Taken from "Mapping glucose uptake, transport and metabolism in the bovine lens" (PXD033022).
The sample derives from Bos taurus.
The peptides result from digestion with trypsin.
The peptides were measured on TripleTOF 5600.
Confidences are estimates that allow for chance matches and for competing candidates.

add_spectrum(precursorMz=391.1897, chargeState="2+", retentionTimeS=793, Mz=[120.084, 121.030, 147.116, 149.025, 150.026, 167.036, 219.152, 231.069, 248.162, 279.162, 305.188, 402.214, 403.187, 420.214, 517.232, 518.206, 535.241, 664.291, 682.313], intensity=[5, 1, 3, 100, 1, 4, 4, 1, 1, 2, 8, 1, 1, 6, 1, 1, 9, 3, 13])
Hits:
- VFDDGTK: 99%
PTMs: none
Formula: C34H52N8O13
Theoretical neutral mass: 780.3654 Da
Mass error: -0.7 ppm
Share of listed intensity explained: 33%
Backbone bonds with an ion: 6 of 6
Protein match: Paralemmin 2 (PALM2, A0ABI0P5V1)
Location: 199-205
Neutral mass: 780.365 Da
Stretches of unproven order: none
Peak labels: 120.084 is Imm-F | 147.116 is y1 | 219.152 is a2 | 248.162 is y2 | 305.188 is y3 | 403.187 is y4-NH3 | 420.214 is y4 | 517.232 is y5-H2O | 518.206 is y5-NH3 | 535.241 is y5 | 664.291 is y6-H2O | 682.313 is y6